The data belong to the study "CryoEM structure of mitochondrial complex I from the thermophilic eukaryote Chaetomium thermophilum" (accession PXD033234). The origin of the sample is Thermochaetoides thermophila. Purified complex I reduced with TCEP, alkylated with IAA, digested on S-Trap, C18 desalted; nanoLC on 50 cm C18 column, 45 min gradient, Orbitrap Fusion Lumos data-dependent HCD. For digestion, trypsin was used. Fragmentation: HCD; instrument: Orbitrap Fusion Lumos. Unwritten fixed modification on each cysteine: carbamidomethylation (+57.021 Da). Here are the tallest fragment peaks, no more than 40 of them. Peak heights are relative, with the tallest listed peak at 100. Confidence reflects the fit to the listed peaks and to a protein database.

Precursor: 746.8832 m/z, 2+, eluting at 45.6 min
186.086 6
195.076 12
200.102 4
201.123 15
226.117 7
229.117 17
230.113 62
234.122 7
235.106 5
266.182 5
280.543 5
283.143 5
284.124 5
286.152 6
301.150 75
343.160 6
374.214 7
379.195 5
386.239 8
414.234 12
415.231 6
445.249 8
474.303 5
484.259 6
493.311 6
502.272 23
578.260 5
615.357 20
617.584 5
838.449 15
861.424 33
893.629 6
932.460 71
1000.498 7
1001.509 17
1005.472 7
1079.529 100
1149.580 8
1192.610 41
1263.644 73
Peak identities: 374.21 is y3, 445.25 is y4, 502.27 is y5, 615.36 is y6, 861.42 is y8, 932.46 is y9, 1079.53 is y10, 1192.61 is y11, 1263.64 is y12, 230.11 is b2, 301.15 is b3, 414.23 is b4, 286.15 is y2-NH3, 283.14 is b3-H2O, 284.12 is b3-NH3, 386.24 is a4, 200.10 is int(QA)
Peptide candidates: {"TQALFADMLGAAQR": 0.99}
Modifications: none | Molecular formula: C64H105N19O20S | Precursor mass error: +1.0 ppm | Bond coverage: 9 of 13 | Species: Chaetomium thermophilum | Precursor neutral mass: 1491.752 Da